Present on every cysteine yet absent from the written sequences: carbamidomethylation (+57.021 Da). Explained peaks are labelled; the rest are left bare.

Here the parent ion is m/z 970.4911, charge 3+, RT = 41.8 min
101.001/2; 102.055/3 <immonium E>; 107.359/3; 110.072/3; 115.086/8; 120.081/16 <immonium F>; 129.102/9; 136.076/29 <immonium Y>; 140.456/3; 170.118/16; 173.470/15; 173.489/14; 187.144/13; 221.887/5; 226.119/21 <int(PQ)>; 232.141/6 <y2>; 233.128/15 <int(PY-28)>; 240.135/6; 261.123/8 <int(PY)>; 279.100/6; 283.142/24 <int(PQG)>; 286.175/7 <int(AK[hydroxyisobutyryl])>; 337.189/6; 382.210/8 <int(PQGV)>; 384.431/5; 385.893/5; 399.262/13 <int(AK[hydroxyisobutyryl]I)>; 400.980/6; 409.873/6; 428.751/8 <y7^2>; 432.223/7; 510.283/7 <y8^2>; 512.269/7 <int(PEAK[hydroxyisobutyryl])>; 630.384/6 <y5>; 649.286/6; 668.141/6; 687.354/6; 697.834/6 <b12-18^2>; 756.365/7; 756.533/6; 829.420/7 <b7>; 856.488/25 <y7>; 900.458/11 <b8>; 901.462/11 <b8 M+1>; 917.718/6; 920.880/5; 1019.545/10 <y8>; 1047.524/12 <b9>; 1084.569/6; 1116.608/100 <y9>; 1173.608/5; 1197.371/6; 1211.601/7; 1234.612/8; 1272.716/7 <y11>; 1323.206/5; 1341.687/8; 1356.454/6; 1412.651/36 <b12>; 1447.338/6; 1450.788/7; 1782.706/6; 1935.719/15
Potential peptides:
1. RGPFELEAFYSDPQGVPYPEAK[hydroxyisobutyryl]IGR 0.40

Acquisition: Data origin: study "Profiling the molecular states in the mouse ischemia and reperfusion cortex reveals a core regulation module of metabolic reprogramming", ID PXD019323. organism=Mus musculus. The digest was prepared with trypsin. Acquisition details: instrument Q Exactive Plus, fragmentation HCD.